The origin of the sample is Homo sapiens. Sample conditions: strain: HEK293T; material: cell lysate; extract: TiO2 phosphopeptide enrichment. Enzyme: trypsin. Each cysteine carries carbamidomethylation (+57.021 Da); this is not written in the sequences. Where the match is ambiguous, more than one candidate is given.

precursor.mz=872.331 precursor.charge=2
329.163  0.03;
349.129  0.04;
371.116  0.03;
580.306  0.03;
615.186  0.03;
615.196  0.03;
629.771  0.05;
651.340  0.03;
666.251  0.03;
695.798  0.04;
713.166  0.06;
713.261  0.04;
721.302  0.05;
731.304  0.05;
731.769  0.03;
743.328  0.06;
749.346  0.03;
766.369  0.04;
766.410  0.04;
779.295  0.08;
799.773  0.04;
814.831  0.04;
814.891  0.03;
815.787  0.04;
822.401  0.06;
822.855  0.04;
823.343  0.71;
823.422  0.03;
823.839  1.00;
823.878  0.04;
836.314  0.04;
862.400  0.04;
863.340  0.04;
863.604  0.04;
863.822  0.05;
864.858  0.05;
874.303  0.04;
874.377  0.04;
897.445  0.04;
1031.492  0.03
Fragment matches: y(4) at 580.31, y(5) +A at 651.34, y(6) +D at 766.37, y(8) +QH at 1031.49, y(11)++ +DED at 695.80, y(12)++ +S(+79.97) at 779.30, b(6) at 713.17, y(6)-NH3 at 749.35, y(10)-NH3++ at 629.77, b(4)-H3PO4 at 371.12, b(6)-H3PO4 at 615.19, precursor-H3PO4++ at 823.34, precursor-NH3++ at 863.82, precursor-H3PO4++ M+1 at 823.84
Hits:
1) ADS(+79.97)DEDQHDAYLER (confidence 99%)
Monoisotopic mass: 1742.6421 Da | Matched intensity: 68% | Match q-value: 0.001